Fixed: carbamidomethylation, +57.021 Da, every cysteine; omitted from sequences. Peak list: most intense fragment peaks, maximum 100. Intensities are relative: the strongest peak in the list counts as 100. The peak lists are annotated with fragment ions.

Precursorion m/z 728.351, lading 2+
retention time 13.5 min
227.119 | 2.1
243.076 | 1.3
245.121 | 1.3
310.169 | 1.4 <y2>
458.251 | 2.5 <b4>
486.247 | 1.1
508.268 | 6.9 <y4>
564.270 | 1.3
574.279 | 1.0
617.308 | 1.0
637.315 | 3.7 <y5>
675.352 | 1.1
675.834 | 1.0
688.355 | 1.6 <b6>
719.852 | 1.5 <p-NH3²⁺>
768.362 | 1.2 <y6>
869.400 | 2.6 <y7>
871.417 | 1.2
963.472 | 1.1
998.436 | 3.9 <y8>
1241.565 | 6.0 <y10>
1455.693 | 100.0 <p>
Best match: TIDKETMEPTYK
Match confidence: 0.99
Alternative assignments: none in contention
Theoretical neutral mass: 1454.6963 Da
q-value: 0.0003

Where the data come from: The sample was digested using trypsin.